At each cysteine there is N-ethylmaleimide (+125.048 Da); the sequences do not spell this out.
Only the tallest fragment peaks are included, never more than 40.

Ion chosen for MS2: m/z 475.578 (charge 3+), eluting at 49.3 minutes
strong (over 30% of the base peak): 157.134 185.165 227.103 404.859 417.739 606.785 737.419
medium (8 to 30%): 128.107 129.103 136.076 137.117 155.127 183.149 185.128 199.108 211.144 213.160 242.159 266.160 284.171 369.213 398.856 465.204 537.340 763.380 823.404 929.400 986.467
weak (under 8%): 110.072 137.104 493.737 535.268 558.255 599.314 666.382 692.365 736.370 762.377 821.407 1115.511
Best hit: VIPEYSHSLDEK[+8.0142]
Reliability: 0.99
Bonds covered: 8 of 11
Protein: Coatomer subunit delta (deltaCOP, Q9W555)
Position in protein: 89-100
Taxon: Drosophila melanogaster
Peak assignments: y1 at 155.127, y2 at 284.171, y5 at 599.314, y6 at 736.370, y7 at 823.404, y8 at 986.467, y8^2 at 493.737, y9 at 1115.511, y9^2 at 558.255, y10^2 at 606.785, y10^3 at 404.859, b2 at 213.160, y1-H2O at 137.117, y2-H2O at 266.160, a2 at 185.165, internal-IP-CO at 183.149, internal-PE-CO at 199.108, internal-IP at 211.144, internal-PE at 227.103, H immonium at 110.072, Y immonium at 136.076

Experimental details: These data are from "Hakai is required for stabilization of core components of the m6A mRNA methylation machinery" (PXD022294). The sample originates from Drosophila melanogaster. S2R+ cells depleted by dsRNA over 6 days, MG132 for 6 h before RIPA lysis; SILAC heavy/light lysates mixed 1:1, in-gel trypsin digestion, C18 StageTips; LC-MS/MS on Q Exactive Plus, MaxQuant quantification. Sample conditions: strain: S2R+; material: cells; silac mix: Hakai knockdown (heavy) vs lacZ control knockdown (light), forward. enzyme=trypsin. The instrument was Q Exactive Plus, and the fragmentation method was HCD.